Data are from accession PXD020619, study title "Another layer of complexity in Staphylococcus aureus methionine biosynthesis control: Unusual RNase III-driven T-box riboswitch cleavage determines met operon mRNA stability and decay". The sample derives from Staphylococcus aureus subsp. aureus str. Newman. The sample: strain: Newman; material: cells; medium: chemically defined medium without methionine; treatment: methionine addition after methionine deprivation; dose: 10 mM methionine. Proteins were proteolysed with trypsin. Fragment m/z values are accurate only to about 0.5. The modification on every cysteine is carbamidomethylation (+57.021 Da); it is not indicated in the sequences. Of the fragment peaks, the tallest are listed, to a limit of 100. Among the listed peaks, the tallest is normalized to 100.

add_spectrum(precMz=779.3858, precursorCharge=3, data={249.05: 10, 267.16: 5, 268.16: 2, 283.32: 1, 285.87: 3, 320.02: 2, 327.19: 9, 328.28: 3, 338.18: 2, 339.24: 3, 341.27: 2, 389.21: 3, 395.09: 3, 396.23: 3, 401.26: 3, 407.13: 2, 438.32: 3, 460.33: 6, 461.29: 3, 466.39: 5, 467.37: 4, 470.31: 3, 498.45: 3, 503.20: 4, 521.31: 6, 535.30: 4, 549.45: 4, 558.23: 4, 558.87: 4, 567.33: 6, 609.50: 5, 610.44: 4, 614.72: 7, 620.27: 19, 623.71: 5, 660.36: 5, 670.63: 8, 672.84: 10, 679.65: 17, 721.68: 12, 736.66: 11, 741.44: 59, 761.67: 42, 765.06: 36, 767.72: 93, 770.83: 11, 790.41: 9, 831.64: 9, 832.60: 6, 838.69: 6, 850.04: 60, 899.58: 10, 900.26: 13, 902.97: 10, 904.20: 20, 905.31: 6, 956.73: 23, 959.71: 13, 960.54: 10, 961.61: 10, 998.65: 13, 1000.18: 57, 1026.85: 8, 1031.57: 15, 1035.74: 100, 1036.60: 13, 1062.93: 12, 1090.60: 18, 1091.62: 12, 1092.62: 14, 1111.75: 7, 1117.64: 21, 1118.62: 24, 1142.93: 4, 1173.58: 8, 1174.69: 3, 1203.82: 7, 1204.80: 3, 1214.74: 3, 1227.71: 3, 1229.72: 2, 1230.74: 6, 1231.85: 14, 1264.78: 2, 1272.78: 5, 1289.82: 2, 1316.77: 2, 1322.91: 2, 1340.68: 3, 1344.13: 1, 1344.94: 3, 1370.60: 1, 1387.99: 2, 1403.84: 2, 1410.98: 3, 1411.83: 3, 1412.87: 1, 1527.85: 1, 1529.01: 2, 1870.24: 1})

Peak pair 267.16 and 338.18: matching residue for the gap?
For a gap of 71.02, the match is alanine (A), with residue mass 71.04.

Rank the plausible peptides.
EHASNVGISTHLETAAGFLMDK[Label:13C(6)15N(2)]
Estimated confidence: 99%
Also possible: none found

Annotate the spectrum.
401.26 = y(3) +MDK[Label:13C(6)15N(2)], 1090.60 = y(10), 1340.68 = y(12) +HL, 670.63 = y(12)++, 721.68 = y(13)++ +T, 765.06 = y(14)++ +S, 850.04 = y(16)++ +GI, 899.58 = y(17)++ +V, 956.73 = y(18)++ +N, 1000.18 = y(19)++ +S, 1035.74 = y(20)++ +A, 736.66 = y(21)+++ +H, 267.16 = b(2) +EH, 338.18 = b(3) +A, 623.71 = b(12)++, 838.69 = b(17)++, 249.05 = b(2)-H2O, 521.31 = b(5)-H2O, 620.27 = b(6)-H2O, 790.41 = b(8)-H2O, 558.23 = b(11)-H2O++, 902.97 = b(18)-H2O++, 959.71 = b(19)-H2O++, 1026.85 = y(20)-H2O++ or y(20)-NH3++

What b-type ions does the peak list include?
b2, b3, b12 and b17.

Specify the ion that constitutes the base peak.
That peak, m/z 1035.74, is y(20)++: the last 20 residues (ASNVGISTHLETAAGFLMDK), charge 2+.

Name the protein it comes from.
Phosphoglycerate kinase (pgk, A6QF82), residues 157 to 178.